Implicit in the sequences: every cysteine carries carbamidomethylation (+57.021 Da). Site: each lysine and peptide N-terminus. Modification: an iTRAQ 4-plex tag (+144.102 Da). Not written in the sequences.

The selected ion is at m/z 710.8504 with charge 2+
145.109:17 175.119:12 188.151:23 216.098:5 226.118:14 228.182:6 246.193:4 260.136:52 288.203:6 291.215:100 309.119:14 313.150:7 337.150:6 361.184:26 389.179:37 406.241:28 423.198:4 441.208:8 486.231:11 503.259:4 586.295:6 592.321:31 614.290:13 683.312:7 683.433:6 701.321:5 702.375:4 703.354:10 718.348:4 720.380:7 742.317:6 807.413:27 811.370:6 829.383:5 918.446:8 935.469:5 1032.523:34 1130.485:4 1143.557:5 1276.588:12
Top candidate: DEPQSQWDK
Conf.: 0.99
Lower-ranked matches: none found
Chemical formula: C56[13C]6H93N15[15N]2O21; Calculated mass: 1419.6874 Da; Precursor mass error: -0.8 ppm; Matched intensity: 83%; Bond coverage: 8 of 8; From protein: Apolipoprotein A-I (Apoa1, Q00623); Protein positions: 25-33
Explained peaks:
145.109 17 tag ion
175.119 12 unassigned
188.151 23 unassigned
216.098 5 internal QS
226.118 14 internal PQ
228.182 6 unassigned
246.193 4 unassigned
260.136 52 b1
288.203 6 unassigned
291.215 100 y1
309.119 14 unassigned
313.150 7 internal PQS
337.150 6 unassigned
361.184 26 a2
389.179 37 b2
406.241 28 y2
423.198 4 unassigned
441.208 8 internal PQSQ
486.231 11 b3
503.259 4 unassigned
586.295 6 a4
592.321 31 y3
614.290 13 b4
683.312 7 b5-H2O
683.433 6 unassigned
701.321 5 b5
702.375 4 y4-H2O
703.354 10 y4-NH3
718.348 4 unassigned
720.380 7 y4
742.317 6 internal PQSQWD
807.413 27 y5
811.370 6 b6-H2O
829.383 5 b6
918.446 8 y6-NH3
935.469 5 y6
1032.523 34 y7
1130.485 4 b8
1143.557 5 y8-H2O
1276.588 12 unassigned

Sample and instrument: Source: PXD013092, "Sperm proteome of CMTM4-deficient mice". The sample comes from Mus musculus. The sample: material: sperm; itraq mix: Cmtm4 knockout and wild type. Peptides were generated by digestion with trypsin. Instrument for these spectra: Q Exactive.